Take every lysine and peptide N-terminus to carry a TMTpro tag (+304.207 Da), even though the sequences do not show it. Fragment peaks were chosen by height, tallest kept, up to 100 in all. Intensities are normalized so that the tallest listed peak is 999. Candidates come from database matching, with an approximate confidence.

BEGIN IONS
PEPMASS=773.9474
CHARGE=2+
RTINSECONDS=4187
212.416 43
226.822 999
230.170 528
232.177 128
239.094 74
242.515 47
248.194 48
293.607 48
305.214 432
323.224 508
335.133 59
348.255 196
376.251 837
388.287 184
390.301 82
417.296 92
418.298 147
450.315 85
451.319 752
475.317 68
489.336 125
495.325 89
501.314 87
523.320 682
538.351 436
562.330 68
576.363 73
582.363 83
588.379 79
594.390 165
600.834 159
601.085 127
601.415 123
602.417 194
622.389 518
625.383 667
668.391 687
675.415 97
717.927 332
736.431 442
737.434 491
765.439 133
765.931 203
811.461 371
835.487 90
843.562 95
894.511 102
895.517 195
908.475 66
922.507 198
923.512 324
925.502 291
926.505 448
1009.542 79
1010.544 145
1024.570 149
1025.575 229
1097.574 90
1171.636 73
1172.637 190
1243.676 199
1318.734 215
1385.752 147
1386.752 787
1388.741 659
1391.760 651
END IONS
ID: AFVNWSSK (confidence 99%)
Precursor mass error: +0.1 ppm
Intensity explained: 39%
Bonds covered: 7 of 7
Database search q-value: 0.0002
From protein: Uncharacterized protein (Bd2696, Q6MJS3)
Residues: 59-66
Taxon: Bdellovibrio bacteriovorus
Measured neutral mass: 1545.880 Da
Stretches of unproven order: none
Marked peaks:
- y(1), 451.319
- y(2), 538.351
- y(3), 625.383
- y(4), 811.461
- y(5), 925.502
- y(6), 1024.570
- y(7), 1171.636
- b(1), 376.251
- b(2), 523.320
- b(3), 622.389
- b(4), 736.431
- b(5), 922.507
- b(6), 1009.542
- y(5)-NH3, 908.475
- a(1), 348.255
- a(2), 495.325
- a(3), 594.390
- a(5), 894.511
- p-NH3²⁺, 765.439
- cleaved tag, 305.214

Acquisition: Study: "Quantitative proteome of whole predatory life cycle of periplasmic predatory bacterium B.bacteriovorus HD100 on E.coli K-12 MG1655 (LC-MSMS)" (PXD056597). Sample: Bdellovibrio bacteriovorus HD100. The sample: strain: HD100 and K-12 MG1655; material: cell pellet; genotype: wild type; medium: Ca/HEPES buffer. The protease here was trypsin. Instrument used: Orbitrap Fusion Lumos.